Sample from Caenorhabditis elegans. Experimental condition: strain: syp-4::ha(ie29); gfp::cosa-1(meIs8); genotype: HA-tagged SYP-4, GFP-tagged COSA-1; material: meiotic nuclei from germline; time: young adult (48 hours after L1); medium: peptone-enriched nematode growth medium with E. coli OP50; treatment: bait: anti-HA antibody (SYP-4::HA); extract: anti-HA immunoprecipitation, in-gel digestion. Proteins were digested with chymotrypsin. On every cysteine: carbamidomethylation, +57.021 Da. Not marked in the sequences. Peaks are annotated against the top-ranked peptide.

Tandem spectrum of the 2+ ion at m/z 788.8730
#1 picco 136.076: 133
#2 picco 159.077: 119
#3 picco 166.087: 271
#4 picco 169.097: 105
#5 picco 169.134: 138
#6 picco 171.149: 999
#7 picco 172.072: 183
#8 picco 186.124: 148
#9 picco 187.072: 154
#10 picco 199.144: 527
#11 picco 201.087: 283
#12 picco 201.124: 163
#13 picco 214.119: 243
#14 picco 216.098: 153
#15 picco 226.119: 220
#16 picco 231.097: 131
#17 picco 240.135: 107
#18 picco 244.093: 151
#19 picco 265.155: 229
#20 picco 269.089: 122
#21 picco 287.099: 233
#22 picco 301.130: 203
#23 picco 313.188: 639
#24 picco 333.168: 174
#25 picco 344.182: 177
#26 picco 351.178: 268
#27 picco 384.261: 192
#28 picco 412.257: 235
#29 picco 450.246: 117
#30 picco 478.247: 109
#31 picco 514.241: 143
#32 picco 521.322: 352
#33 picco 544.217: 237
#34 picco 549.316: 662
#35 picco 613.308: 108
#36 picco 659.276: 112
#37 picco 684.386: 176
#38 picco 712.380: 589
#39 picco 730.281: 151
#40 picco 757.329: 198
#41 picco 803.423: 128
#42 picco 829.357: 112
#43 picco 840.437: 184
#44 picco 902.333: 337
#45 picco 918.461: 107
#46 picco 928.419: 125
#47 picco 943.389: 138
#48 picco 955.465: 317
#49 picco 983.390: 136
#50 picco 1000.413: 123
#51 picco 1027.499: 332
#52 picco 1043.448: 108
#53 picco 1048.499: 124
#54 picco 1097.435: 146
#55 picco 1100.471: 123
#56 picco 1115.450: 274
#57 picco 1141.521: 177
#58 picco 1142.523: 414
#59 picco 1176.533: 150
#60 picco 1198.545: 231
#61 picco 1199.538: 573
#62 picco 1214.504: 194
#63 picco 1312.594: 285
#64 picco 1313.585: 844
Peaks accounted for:
immonium Y	136.076
y1	166.087
a2	171.149
b2	199.144
int ADG	244.093
y2	265.155
int DGN	287.099
b3	313.188
int NVH	351.178
a4	384.261
b4	412.257
int VNVH	450.246
int NVHY	514.241
a5	521.322
int HYQD	544.217
b5	549.316
a6	684.386
b6	712.380
b7	840.437
b8	955.465
b10	1141.521
b11	1198.545
b12	1312.594
Best match: VVNVHYQDADGNVF
Match confidence: confident
Modified residues: none
Share of listed intensity explained: 48%
Bonds covered: 11 of 13
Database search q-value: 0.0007
Taxon: Caenorhabditis elegans